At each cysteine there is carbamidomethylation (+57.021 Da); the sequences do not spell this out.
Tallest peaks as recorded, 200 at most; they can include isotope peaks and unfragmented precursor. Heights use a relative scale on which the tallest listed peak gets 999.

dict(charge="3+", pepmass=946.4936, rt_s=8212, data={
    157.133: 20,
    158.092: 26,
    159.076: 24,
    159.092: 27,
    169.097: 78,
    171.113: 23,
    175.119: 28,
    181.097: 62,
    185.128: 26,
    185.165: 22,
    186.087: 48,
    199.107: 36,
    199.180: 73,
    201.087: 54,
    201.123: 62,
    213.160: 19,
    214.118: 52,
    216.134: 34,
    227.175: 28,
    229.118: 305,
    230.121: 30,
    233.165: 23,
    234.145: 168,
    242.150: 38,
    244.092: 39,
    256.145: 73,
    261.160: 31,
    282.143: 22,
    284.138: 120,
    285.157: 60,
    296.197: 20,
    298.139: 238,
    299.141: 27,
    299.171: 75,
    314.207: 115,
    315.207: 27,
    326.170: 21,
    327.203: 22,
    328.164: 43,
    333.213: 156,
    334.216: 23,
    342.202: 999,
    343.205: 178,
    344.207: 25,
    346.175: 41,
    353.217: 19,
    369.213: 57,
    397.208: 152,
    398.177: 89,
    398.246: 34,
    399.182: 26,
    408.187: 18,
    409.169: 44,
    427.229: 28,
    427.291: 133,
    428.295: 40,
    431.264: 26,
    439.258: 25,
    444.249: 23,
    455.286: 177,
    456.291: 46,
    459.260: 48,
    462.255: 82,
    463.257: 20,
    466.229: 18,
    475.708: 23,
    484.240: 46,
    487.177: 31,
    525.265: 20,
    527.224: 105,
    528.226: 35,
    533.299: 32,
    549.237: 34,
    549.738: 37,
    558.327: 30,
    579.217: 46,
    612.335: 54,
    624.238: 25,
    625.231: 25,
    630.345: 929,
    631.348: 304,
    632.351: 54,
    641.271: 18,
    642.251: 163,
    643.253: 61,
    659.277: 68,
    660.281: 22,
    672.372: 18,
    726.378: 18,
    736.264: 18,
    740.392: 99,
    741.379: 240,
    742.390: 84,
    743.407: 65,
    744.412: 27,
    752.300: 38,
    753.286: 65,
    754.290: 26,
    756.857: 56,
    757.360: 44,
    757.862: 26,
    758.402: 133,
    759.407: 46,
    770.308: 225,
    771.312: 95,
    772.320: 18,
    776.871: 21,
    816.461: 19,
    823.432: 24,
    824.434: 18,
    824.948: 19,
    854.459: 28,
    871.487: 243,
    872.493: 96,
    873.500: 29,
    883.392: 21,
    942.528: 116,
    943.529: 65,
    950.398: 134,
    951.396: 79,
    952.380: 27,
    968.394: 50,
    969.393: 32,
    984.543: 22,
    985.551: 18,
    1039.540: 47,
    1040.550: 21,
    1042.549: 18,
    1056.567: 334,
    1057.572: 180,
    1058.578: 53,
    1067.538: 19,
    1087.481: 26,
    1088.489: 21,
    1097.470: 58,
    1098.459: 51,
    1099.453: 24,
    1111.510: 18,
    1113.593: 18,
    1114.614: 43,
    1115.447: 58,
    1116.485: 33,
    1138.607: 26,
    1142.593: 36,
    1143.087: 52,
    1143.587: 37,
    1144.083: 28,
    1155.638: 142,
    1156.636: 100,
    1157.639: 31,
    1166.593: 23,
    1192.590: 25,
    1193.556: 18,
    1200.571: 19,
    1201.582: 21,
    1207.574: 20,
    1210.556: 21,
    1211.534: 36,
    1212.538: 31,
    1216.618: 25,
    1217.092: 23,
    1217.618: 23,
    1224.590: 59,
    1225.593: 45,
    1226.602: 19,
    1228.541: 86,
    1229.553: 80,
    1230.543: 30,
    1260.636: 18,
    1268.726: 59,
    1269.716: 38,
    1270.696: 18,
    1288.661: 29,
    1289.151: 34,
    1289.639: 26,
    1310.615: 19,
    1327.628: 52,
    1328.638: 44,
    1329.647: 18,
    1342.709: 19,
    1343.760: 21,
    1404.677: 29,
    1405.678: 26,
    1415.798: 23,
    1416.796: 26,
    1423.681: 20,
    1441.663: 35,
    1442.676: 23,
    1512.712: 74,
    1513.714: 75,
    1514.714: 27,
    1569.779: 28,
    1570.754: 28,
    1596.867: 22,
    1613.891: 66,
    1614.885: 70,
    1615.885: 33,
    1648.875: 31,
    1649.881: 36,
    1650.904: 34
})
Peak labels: y2 +SK = 234.145 | y3 +V = 333.213 | y4 +E = 462.255 | y6 +PA = 630.345 | y7 +Q = 758.402 | y8 +L = 871.487 | y9 +A = 942.528 | y10 +N = 1056.567 | y11 +V = 1155.638 | y12 +L = 1268.726 | y13 +F = 1415.798 | y15 +PT = 1613.891 | b2 +ID = 229.118 | b3 +I = 342.202 | b4 +I = 455.286 | b10 = 1224.590 | y2-H2O = 216.134 | y4-H2O = 444.249 | y6-H2O = 612.335 | y7-H2O = 740.392 | y7-NH3 = 741.379 | y8-NH3 = 854.459 | y10-NH3 = 1039.540 | y11-NH3 = 1138.607 | y15-NH3 = 1596.867 | b12-H2O = 1404.677 | a2 = 201.123 | a3 = 314.207 | a4 = 427.291 | int AL-CO = 157.133 | int NA-CO = 158.092 | int PA = 169.097 | int PT-CO = 171.113 | int PT-H2O = 181.097 | int AL = 185.128 | int LV-CO = 185.165 | int NA = 186.087 | int PT = 199.107 | int II-CO = 199.180 | int AE = 201.087 | int LV = 213.160 | int VN = 214.118 | int II = 227.175 | int FL-CO = 233.165 | int LQ = 242.150 | int NE = 244.092 | int PW-CO = 256.145 | int FL = 261.160 | int PW = 284.138 | int VNA = 285.157 | int PAE = 298.139 | int NAL = 299.171 | int LVN = 327.203 | int PTF-H2O = 328.164 | int PTF = 346.175 | int PAEV = 397.208 | int NALQ = 427.229 | int DIIP = 439.258 | int PTFL = 459.260 | int PAEVS = 484.240 | int NEDQ = 487.177 | int PWNE = 527.224 | int PTFLV = 558.327 | int PWNED = 642.251 | int PTFLVN = 672.372 | int PWNEDQ = 770.308 | immonium W = 159.092 | b2 iso1 = 230.121 | int PAE iso1 = 299.141 | a3 iso1 = 315.207 | y3 iso1 = 334.216 | b3 iso1 = 343.205 | b3 iso2 = 344.207 | a4 iso1 = 428.295 | b4 iso1 = 456.291 | y4 iso1 = 463.257 | int PWNE iso1 = 528.226 | y6 iso1 = 631.348 | y6 iso2 = 632.351 | int PWNED iso1 = 643.253 | y7 iso1 = 759.407 | int PWNEDQ iso1 = 771.312 | int PWNEDQ iso2 = 772.320 | y8 iso1 = 872.493 | y8 iso2 = 873.500 | y9 iso1 = 943.529 | y10-NH3 iso1 = 1040.550 | y10 iso1 = 1057.572 | y10 iso2 = 1058.578 | y11 iso1 = 1156.636 | y11 iso2 = 1157.639 | b10 iso1 = 1225.593 | b10 iso2 = 1226.602 | b12-H2O iso1 = 1405.678 | y13 iso1 = 1416.796 | y15 iso1 = 1614.885 | y15 iso2 = 1615.885
Candidate: IDIIPWNEDQPTFLVNALQPAEVSK (99%)
Modifications: none; Chemical formula: C130H201N31O40; Precursor error: -2.0 ppm; Intensity explained: 72%; Protein's organism: Ruegeria pomeroyi; Precursor neutral mass: 2836.459 Da

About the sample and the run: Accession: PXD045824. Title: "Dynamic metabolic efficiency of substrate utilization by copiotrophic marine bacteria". The study's record names Alteromonas macleodii and Ruegeria pomeroyi DSS-3. The sample: strain: DSS-3; material: cells; medium: acetate. Cleaved with trypsin. The instrument in this experiment was Orbitrap Fusion.